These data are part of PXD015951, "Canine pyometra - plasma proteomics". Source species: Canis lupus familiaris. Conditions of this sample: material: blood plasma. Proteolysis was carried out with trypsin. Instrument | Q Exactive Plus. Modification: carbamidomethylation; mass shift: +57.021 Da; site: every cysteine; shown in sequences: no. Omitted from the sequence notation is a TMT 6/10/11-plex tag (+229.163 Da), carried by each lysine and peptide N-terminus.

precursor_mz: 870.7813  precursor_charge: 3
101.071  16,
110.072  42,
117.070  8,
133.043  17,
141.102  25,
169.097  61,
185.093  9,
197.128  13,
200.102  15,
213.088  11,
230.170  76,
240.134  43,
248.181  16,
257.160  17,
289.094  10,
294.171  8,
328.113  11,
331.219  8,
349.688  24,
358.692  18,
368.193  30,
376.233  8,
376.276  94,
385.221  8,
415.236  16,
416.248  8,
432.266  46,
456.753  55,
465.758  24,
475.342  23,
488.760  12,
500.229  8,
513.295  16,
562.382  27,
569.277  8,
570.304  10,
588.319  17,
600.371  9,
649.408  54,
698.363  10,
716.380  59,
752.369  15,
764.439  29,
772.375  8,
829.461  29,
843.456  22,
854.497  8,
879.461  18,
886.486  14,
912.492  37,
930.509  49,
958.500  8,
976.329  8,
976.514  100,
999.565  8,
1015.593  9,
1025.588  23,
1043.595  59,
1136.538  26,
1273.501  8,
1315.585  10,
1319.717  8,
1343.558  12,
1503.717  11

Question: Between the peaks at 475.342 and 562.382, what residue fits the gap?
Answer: The spacing of 87.040 matches serine (S), whose residue mass is 87.032.

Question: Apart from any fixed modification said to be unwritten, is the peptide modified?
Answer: Yes, namely oxidation on M2.

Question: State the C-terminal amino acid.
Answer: K, that is, lysine.

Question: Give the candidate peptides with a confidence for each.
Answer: {"TM[+15.9949]SSQLTLPAAQCPDDSSVK": "99%"}

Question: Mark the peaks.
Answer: [(101.071, "Imm-Q"), (133.043, "Imm-C(cam)"), (230.170, "tag ion"), (240.134, "internal PAA"), (328.113, "internal PDD"), (331.219, "b1"), (368.193, "internal PAAQ"), (376.276, "y1"), (475.342, "y2"), (488.760, "y7^2"), (562.382, "y3"), (588.319, "b4-CH4SO"), (649.408, "y4"), (716.380, "b5-CH4SO"), (752.369, "y12^2"), (764.439, "y5"), (829.461, "b6-CH4SO"), (879.461, "y6"), (930.509, "b7-CH4SO"), (958.500, "y7-H2O"), (976.514, "y7"), (1043.595, "b8-CH4SO"), (1136.538, "y8"), (1503.717, "y12")]

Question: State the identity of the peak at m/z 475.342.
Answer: m/z 475.342 is labelled y2, which refers to the last 2 residues (VK), charge 1+.